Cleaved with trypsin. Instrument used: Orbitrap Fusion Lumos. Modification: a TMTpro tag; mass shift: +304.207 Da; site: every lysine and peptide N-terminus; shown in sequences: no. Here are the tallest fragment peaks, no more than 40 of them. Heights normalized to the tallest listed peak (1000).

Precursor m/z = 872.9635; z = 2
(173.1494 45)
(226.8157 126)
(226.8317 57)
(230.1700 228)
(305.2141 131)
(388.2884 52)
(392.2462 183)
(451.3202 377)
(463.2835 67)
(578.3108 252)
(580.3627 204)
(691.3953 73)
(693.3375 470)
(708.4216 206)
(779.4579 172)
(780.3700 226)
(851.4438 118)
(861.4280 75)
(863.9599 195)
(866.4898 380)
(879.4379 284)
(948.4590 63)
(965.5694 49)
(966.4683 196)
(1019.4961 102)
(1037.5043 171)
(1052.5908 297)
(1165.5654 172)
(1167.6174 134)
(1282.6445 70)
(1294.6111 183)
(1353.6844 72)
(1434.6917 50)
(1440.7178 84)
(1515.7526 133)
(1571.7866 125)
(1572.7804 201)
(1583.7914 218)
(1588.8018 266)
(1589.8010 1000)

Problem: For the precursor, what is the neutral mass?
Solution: Applying (m/z − 1.00728) × 2 yields 1743.912 Da.

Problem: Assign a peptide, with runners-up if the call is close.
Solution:
#1 SADDSVSAQEK - very high

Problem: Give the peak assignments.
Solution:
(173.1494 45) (?)
(226.8157 126) (?)
(226.8317 57) (?)
(230.1700 228) (?)
(305.2141 131) (cleaved tag)
(388.2884 52) (?)
(392.2462 183) (b(1)+)
(451.3202 377) (y(1)+)
(463.2835 67) (b(2)+)
(578.3108 252) (b(3)+)
(580.3627 204) (y(2)+)
(691.3953 73) (y(3)-NH3+)
(693.3375 470) (b(4)+)
(708.4216 206) (y(3)+)
(779.4579 172) (y(4)+)
(780.3700 226) (b(5)+)
(851.4438 118) (a(6)+)
(861.4280 75) (b(6)-H2O+)
(863.9599 195) (parent-H2O++)
(866.4898 380) (y(5)+)
(879.4379 284) (b(6)+)
(948.4590 63) (b(7)-H2O+)
(965.5694 49) (?)
(966.4683 196) (b(7)+)
(1019.4961 102) (b(8)-H2O+)
(1037.5043 171) (b(8)+)
(1052.5908 297) (y(7)+)
(1165.5654 172) (b(9)+)
(1167.6174 134) (y(8)+)
(1282.6445 70) (y(9)+)
(1294.6111 183) (b(10)+)
(1353.6844 72) (y(10)+)
(1434.6917 50) (?)
(1440.7178 84) (?)
(1515.7526 133) (?)
(1571.7866 125) (?)
(1572.7804 201) (?)
(1583.7914 218) (?)
(1588.8018 266) (?)
(1589.8010 1000) (?)

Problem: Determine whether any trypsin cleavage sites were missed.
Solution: Missed sites: 0.

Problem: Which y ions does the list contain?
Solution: y1, y2, y3, y4, y5, y7, y8, y9 and y10.

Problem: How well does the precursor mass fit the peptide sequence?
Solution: That is an error of -0.7 ppm, since the calculated m/z is 872.9641.